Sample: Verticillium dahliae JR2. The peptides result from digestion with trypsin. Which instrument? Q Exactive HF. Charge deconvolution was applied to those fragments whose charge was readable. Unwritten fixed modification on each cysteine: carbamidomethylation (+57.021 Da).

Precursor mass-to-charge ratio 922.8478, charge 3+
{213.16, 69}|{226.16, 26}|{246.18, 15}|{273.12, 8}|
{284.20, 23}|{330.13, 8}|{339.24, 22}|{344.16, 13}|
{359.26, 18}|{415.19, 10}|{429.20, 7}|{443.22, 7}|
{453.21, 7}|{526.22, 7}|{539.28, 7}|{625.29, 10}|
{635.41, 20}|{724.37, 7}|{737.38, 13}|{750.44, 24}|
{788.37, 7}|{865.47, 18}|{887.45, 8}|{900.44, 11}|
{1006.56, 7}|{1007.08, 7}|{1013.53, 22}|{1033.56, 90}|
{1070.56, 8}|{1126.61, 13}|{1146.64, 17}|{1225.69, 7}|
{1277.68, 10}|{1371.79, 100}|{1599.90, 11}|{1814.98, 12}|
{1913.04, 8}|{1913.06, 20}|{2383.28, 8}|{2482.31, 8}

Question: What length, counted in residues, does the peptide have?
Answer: The peptide has 26 residues.

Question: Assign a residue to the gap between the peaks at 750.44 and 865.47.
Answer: The spacing of 115.03 matches asparagine (N) with deamidation, whose residue mass is 115.03.

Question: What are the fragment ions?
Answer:
213.16: b(2)
226.16: PK internal
246.18: y(2)
273.12: TGN internal
284.20: b(3)
330.13: DVD internal
339.24: IPK internal
344.16: ATGN internal
359.26: y(3)
429.20: VDVD internal
539.28: b(6)-NH3
635.41: y(5)
750.44: y(6)
865.47: y(7)
1033.56: y(9)
1146.64: y(10)
1277.68: y(24)++
1371.79: y(12)
1599.90: y(14)
1913.06: y(17)

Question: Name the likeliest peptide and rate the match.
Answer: {"IVATGNAQVVDVDIPKLPAN(deam)DYILVK": "near certain"}

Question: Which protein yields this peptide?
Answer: Enoyl reductase (ER) domain-containing protein (BJF96_g8465, A0A2J8CT75), residues 9 to 34.

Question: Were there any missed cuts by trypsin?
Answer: Missed cleavage count: 1; located after K16.

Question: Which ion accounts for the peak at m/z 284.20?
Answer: It is b(3) at m/z 284.20: the first 3 residues (IVA), charge 1+.